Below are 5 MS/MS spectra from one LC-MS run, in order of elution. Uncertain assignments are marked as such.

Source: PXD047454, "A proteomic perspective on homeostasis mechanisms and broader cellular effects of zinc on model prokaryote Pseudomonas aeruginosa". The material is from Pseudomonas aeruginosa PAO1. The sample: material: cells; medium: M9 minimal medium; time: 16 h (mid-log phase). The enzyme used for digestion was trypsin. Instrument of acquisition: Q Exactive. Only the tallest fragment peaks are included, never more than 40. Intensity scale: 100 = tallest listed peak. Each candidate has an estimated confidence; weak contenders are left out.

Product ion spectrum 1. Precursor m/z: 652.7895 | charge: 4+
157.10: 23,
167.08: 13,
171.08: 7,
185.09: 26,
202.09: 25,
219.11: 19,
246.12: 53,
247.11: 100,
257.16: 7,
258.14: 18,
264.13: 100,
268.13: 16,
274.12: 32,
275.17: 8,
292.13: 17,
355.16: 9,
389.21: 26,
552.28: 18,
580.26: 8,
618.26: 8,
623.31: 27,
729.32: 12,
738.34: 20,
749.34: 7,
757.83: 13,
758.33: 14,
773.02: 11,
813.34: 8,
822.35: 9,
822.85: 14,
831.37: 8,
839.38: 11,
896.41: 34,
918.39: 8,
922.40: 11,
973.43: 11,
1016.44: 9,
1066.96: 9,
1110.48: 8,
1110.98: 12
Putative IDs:
1. QYPSTSTTVEGHTDSVGTDAYNQK with a sodium ion in place of a proton (+21.982 Da) (unlocalised) - very likely
Annotation: 264.13 a2, 896.41 y8, 274.12 b2-H2O, 623.31 y5, 389.21 y3, 185.09 int. PS, 157.10 int. VG, 738.34 y6, 258.14 y2-NH3, 552.28 y4, 292.13 b2, 268.13 y4-NH3(2+), 758.33 y14(2+) iso1, 822.85 y15(2+) iso1, 757.83 y14(2+), 167.08 int. PS-H2O, 729.32 y13(2+), 1110.98 b21(2+) iso1, 773.02 y22(3+), 922.40 y17(2+), 839.38 y7, 822.35 y15(2+), 1066.96 y20(2+), 1016.44 y19(2+), 275.17 y2, 813.34 y15-H2O(2+), 1110.48 b21(2+), 257.16 y2-H2O

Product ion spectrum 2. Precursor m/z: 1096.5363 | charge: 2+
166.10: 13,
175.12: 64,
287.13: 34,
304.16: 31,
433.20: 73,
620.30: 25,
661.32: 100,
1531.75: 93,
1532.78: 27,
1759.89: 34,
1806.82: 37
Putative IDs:
1. VVQVGDEVEVQVLDIDEER, carrying a sodium ion in place of a proton (+21.982 Da) at an undetermined site - toss-up
Annotation: 661.32 y5, 1531.75 b14, 433.20 y3, 175.12 y1, 1759.89 b16, 287.13 y2-NH3, 304.16 y2, 620.30 b6

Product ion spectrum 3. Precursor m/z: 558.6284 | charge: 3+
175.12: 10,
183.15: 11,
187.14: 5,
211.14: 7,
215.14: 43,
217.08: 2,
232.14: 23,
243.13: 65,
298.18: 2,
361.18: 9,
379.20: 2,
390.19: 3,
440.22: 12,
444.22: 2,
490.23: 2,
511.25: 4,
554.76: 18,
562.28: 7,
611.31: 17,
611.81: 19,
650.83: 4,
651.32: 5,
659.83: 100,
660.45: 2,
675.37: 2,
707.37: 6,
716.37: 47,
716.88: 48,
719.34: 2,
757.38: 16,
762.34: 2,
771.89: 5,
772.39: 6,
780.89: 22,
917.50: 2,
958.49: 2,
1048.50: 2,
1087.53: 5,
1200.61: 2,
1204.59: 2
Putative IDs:
1. IELPLSLEPGLEEGR + a sodium ion in place of a proton (+21.982 Da) (site open) - very likely
Annotation: 659.83 y12(2+), 243.13 b2, 716.88 y13(2+) iso1, 716.37 y13(2+), 215.14 a2, 232.14 y2, 780.89 y14(2+), 611.81 y11(2+) iso1, 554.76 y10(2+), 611.31 y11(2+), 757.38 y7, 440.22 y12(3+), 183.15 int. LP-CO, 175.12 y1, 361.18 y3, 211.14 int. LP, 562.28 int. PLSLE(na), 707.37 y13-H2O(2+), 772.39 y14-H2O(2+) iso1, 771.89 y14-H2O(2+), 651.32 y12-NH3(2+), 650.83 y12-H2O(2+), 511.25 y9(2+), 298.18 int. PLS, 379.20 y7(2+), 490.23 y4, 917.50 b8

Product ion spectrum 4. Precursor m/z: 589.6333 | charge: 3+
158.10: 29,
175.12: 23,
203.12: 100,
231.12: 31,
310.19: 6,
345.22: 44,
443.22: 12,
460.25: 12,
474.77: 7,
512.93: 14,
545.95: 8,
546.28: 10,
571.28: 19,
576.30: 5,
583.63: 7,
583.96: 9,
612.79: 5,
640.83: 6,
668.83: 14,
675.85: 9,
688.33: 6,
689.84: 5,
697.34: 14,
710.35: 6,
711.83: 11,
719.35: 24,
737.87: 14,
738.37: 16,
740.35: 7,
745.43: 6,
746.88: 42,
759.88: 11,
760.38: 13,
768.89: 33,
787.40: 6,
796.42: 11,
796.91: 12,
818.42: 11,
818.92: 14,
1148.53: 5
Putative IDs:
1. MVVTLIAPIAMEDGLR with a calcium ion in place of two protons (+37.947 Da) (unlocalised) - toss-up
Annotation: 203.12 a2, 345.22 y3, 768.89 y14(2+), 231.12 b2, 719.35 y13(2+), 175.12 y1, 512.93 y14(3+), 818.92 y15(2+) iso1, 668.83 y12(2+), 760.38 y14-NH3(2+), 460.25 y4, 443.22 y4-NH3, 818.42 y15(2+), 546.28 y15(3+) iso1, 583.96 parent-NH3(3+), 545.95 y15(3+), 583.63 parent-H2O(3+), 710.35 y13-H2O(2+)

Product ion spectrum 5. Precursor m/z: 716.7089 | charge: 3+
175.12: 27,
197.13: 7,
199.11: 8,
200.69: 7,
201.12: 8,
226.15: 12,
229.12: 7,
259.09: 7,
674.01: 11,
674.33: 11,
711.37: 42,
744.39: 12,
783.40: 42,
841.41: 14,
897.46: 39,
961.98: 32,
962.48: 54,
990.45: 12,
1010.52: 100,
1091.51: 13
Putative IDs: no reliable match